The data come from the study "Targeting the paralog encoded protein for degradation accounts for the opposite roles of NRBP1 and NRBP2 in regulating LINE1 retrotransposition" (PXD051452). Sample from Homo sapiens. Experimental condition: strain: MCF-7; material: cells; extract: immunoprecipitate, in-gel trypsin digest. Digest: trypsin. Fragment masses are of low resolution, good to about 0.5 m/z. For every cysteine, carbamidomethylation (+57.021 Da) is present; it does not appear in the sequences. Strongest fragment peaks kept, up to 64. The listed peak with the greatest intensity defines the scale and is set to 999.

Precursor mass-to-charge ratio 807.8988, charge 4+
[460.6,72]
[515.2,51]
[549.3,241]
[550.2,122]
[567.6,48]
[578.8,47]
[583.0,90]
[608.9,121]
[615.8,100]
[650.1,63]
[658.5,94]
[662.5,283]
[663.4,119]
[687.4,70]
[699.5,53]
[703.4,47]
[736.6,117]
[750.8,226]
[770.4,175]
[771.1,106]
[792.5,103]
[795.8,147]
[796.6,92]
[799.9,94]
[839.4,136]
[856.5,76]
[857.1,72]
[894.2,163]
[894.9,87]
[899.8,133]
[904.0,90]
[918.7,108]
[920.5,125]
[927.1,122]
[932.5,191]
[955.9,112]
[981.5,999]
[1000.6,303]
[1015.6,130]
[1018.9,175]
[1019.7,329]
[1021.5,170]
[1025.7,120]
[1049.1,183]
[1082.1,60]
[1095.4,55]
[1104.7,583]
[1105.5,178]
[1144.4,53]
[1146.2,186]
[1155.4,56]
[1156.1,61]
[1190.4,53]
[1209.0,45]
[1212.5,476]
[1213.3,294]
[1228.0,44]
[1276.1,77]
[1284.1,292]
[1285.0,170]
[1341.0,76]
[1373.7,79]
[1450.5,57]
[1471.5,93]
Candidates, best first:
1. DVDEAYM(ox)NKVELESRLEGLTDE(me)INFLR (moderate)
2. DVDEAYM(ox)NKVELESRLEGLTD(me)EINFLR (very low)
Too few site-determining ions to place the modification firmly.
Protein match: Keratin, type II cytoskeletal 8 (KRT8, P05787)
Protein positions: 199-225
Organism: Homo sapiens
Fragment annotation, taking the likeliest candidate:
[460.6,72] <n/a>
[515.2,51] <n/a>
[549.3,241] <y4>
[550.2,122] <n/a>
[567.6,48] <n/a>
[578.8,47] <n/a>
[583.0,90] <n/a>
[608.9,121] <n/a>
[615.8,100] <n/a>
[650.1,63] <n/a>
[658.5,94] <n/a>
[662.5,283] <y5>
[663.4,119] <y5 iso1>
[687.4,70] <n/a>
[699.5,53] <n/a>
[703.4,47] <n/a>
[736.6,117] <n/a>
[750.8,226] <n/a>
[770.4,175] <n/a>
[771.1,106] <n/a>
[792.5,103] <n/a>
[795.8,147] <y13²⁺>
[796.6,92] <n/a>
[799.9,94] <n/a>
[839.4,136] <y14²⁺>
[856.5,76] <n/a>
[857.1,72] <n/a>
[894.2,163] <n/a>
[894.9,87] <n/a>
[899.8,133] <n/a>
[904.0,90] <n/a>
[918.7,108] <n/a>
[920.5,125] <y7>
[927.1,122] <n/a>
[932.5,191] <b24³⁺>
[955.9,112] <n/a>
[981.5,999] <b25³⁺>
[1000.6,303] <n/a>
[1015.6,130] <y17-H2O²⁺>
[1018.9,175] <n/a>
[1019.7,329] <b17²⁺>
[1021.5,170] <y8>
[1025.7,120] <n/a>
[1049.1,183] <n/a>
[1082.1,60] <n/a>
[1095.4,55] <b19-H2O²⁺>
[1104.7,583] <b19²⁺>
[1105.5,178] <n/a>
[1144.4,53] <n/a>
[1146.2,186] <b20-H2O²⁺>
[1155.4,56] <b20²⁺>
[1156.1,61] <n/a>
[1190.4,53] <n/a>
[1209.0,45] <n/a>
[1212.5,476] <b21²⁺>
[1213.3,294] <n/a>
[1228.0,44] <n/a>
[1276.1,77] <n/a>
[1284.1,292] <b22²⁺>
[1285.0,170] <n/a>
[1341.0,76] <n/a>
[1373.7,79] <n/a>
[1450.5,57] <y24²⁺>
[1471.5,93] <b25²⁺>